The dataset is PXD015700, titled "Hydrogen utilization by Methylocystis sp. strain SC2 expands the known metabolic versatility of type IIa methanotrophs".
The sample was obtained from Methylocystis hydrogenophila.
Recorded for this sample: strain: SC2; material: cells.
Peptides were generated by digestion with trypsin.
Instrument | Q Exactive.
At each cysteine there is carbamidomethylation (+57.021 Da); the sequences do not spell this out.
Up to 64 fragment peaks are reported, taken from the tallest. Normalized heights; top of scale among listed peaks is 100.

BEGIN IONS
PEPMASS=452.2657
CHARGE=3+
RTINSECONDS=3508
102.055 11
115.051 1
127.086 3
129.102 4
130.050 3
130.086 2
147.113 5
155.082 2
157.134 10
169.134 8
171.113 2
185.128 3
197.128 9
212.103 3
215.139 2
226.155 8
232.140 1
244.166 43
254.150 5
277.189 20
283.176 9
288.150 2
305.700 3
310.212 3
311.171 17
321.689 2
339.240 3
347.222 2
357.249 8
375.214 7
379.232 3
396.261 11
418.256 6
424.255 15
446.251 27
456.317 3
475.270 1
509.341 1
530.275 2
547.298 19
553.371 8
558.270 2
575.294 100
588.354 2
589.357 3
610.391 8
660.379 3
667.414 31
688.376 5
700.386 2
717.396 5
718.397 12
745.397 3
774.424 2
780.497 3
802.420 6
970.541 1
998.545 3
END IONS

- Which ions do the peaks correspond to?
  147.113 (y1+ +K) | 244.166 (y2+ +P) | 357.249 (y3+ +I) | 456.317 (y4+ +V) | 553.371 (y5+ +P) | 277.189 (y5++) | 610.391 (y6+ +G) | 305.700 (y6++) | 667.414 (y7+ +G) | 780.497 (y8+ +I) | 375.214 (b3+ +RFA) | 446.251 (b4+ +A) | 575.294 (b5+ +E) | 288.150 (b5++) | 688.376 (b6+ +I) | 745.397 (b7+ +G) | 802.420 (b8+ +G) | 998.545 (b10+ +PV) | 129.102 (y1-H2O+) | 130.086 (y1-NH3+) | 226.155 (y2-H2O+) | 339.240 (y3-H2O+) | 558.270 (b5-NH3+) | 347.222 (a3+) | 418.256 (a4+) | 547.298 (a5+) | 660.379 (a6+) | 774.424 (a8+) | 970.541 (a10+) | 115.051 (internal GG) | 127.086 (internal GP-CO) | 155.082 (internal GP) | 169.134 (internal PV-CO) | 171.113 (internal IG) | 197.128 (internal PV) | 212.103 (internal GGP) | 254.150 (internal GPV) | 310.212 (internal PVI) | 311.171 (internal GGPV) | 102.055 (imm. E)

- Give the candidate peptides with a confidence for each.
  RFAAEIGGPVIPK 99%

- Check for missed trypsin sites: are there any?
  No cut occurred after R1, so the count is 1.

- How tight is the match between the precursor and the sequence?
  The calculated m/z is 452.2662, so the error is -1.2 ppm.

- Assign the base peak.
  m/z 575.294 represents b5+, namely the first 5 residues (RFAAE), charge 1+.